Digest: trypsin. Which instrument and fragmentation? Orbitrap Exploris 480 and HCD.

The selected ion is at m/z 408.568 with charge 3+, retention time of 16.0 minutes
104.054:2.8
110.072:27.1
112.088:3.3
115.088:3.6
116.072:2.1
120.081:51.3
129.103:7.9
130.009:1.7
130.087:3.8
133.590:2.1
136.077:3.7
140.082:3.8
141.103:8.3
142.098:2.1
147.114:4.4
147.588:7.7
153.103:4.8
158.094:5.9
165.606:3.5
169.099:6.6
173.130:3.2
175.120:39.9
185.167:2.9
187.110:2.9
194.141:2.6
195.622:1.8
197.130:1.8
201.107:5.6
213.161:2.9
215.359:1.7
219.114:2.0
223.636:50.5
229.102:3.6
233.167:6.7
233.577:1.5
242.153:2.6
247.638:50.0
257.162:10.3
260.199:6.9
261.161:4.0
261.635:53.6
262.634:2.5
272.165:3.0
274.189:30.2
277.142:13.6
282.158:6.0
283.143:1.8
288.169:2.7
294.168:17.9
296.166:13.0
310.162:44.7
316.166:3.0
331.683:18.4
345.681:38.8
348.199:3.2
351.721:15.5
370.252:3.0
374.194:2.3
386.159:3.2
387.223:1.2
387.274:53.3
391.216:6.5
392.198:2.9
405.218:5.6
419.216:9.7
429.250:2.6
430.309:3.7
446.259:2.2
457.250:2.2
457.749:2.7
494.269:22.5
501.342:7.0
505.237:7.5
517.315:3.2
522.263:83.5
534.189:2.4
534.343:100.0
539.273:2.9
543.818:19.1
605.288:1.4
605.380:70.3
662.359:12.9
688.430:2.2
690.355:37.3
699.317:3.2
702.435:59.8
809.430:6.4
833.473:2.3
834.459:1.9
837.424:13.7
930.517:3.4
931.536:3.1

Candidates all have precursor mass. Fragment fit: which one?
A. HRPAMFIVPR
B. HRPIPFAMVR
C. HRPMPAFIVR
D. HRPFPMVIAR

Best fit: C

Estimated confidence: 0.99
Identified fragments: 104.054 imm M, 110.072 imm H, 112.088 imm R-NH3, 120.081 imm F, 141.103 int. PA-CO, 147.588 b2 2+, 158.094 y1-NH3, 169.099 int. PA, 175.120 y1, 185.167 int. IV-CO, 187.110 b3-H2O 2+, 194.141 y3 2+, 201.107 int. PM-CO, 213.161 int. IV, 219.114 int. AF, 229.102 int. PM, 233.167 int. FI-CO, 257.162 y2-NH3, 261.161 int. FI, 261.635 b4 2+, 274.189 y2, 277.142 b2-NH3, 294.168 b2, 310.162 b5 2+, 316.166 int. PAF, 345.681 b6 2+, 351.721 y6 2+, 374.194 b3-NH3, 387.274 y3, 419.216 b7 2+, 429.250 int. PAFI, 457.250 y8-NH3 2+, 494.269 a4, 505.237 b4-NH3, 517.315 y4-NH3, 522.263 b4, 534.343 y4, 543.818 y9 2+, 605.380 y5, 662.359 a6, 690.355 b6, 702.435 y6, 809.430 a7, 833.473 y7, 837.424 b7